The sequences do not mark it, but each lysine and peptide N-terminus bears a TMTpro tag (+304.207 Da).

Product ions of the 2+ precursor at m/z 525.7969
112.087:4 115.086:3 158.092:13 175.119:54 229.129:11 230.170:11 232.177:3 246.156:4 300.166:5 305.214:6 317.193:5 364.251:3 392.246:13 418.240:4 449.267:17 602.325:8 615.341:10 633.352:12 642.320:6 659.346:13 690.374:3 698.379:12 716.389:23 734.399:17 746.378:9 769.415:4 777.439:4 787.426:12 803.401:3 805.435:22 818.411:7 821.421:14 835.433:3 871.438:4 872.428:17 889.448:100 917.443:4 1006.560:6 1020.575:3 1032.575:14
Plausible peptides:
  SGPSTAAR [confident, 99%]
Elemental formula: C37[13C]7H76N12[15N]2O15
Monoisotopic mass: 1049.5790 Da
Bonds covered: 6 of 7
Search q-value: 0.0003
Source protein: Claudin-19 (Cldn19, Q9ET38)
Location: 201-208
Stretches of unproven order: P3-S4
Peaks accounted for:
y1+	175.119
y2+	246.156
y3+	317.193
y4+	418.240
y6+	602.325
y7+	659.346
b1+	392.246
b2+	449.267
b4+	633.352
b5+	734.399
b6+	805.435
y1-NH3+	158.092
y2-NH3+	229.129
y3-NH3+	300.166
y7-NH3+	642.320
b4-H2O+	615.341
b5-H2O+	716.389
b6-H2O+	787.426
a1+	364.251
a6+	777.439
imm. R-NH3	112.087
intact tag	305.214

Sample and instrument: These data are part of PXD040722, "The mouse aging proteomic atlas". The sample comes from Mus musculus. Conditions of this sample: strain: C57BL/6J; genotype: wild type; mixed in run: ages 6, 15, 24 and 30 months. The peptides come from proteins digested with trypsin. The mass spectrometer was Orbitrap Fusion Lumos.